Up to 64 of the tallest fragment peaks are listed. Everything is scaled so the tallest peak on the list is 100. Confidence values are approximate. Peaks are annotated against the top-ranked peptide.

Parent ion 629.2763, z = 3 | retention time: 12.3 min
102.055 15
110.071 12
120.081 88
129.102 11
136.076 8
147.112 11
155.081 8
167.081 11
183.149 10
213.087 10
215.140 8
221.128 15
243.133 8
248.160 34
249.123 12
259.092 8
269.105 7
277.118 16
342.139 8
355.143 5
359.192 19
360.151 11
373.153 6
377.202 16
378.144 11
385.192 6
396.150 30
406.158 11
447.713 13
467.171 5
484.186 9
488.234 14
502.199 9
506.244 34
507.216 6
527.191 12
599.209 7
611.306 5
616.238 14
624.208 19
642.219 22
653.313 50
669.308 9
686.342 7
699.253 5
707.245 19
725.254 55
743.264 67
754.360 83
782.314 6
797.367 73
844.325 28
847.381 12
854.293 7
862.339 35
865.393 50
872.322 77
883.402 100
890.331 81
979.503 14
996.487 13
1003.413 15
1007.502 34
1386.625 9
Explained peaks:
147.112 → y_1 +K
248.160 → y_2 +T
377.202 → y_3 +E
506.244 → y_4 +E
653.313 → y_5 +F
754.360 → y_6 +T
883.402 → y_7 +E
996.487 → y_8 +I
259.092 → b_2 +EE
396.150 → b_3 +H
527.191 → b_4 +M
642.219 → b_5 +D
743.264 → b_6 +T
890.331 → b_7 +F
1003.413 → b_8 +I
129.102 → y_1-H2O
359.192 → y_3-H2O
488.234 → y_4-H2O
865.393 → y_7-H2O
378.144 → b_3-H2O
624.208 → b_5-H2O
725.254 → b_6-H2O
872.322 → b_7-H2O
102.055 → a_1
862.339 → a_7
215.140 → int IE-CO
221.128 → int TF-CO
243.133 → int IE
249.123 → int TF
269.105 → int HM
277.118 → int FE
406.158 → int FEE
110.071 → Imm-H
120.081 → Imm-F
Match: EEHMDTFIETFEETK, 99%
Theoretical neutral mass: 1884.8088 Da
Bonds covered: 13 of 14
Observed mass: 1884.807 Da
Order taken from the database: none

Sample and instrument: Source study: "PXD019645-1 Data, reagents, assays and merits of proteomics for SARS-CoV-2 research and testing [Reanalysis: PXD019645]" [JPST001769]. Digested with trypsin. The peptides were measured on Orbitrap Fusion Lumos.